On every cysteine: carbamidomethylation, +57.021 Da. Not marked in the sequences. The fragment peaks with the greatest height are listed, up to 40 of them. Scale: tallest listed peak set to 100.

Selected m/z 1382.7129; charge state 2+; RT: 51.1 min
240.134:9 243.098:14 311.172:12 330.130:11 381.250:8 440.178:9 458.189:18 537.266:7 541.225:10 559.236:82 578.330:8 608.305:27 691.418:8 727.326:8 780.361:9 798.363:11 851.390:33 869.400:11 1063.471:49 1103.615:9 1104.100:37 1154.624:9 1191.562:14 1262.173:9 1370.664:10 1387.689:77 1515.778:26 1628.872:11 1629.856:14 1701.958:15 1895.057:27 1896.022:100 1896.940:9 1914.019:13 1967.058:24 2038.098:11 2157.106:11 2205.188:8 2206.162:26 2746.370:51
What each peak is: 537.27 y4, 608.31 y5, 851.39 y7, 1063.47 y9, 1191.56 y10, 1387.69 y12, 1515.78 y13, 1628.87 y14, 1896.02 y17, 1967.06 y18, 2038.10 y19, 243.10 b2, 330.13 b3, 458.19 b4, 559.24 b5, 727.33 b7, 798.36 b8, 869.40 b9, 1701.96 b17, 1914.02 b19, 2157.11 b21, 1370.66 y12-NH3, 440.18 b4-H2O, 541.23 b5-H2O, 240.13 PAA internal, 311.17 PAAA internal, 381.25 PAVI internal
Peptide: [Acetyl]-AESQTPAAAPAVIKPVKPDQDAFNEK, 99%
Mods: acetylation on the N-terminus
Calculated monoisotopic mass: 2763.4079 Da
Error: +1.2 ppm
Intensity explained: 74%
Bond coverage: 15 of 25
Protein's organism: Sordaria macrospora

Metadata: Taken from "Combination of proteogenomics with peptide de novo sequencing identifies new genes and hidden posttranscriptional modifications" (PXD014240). Species sampled: Sordaria macrospora. Sample conditions: strain: R19027 (wild type); genotype: wild type; genome: PRJNA391581; material: mycelium; time: 7 days; medium: BMM liquid medium; method: trypsin digestion, pH 8. Proteins were subjected to digestion with trypsin.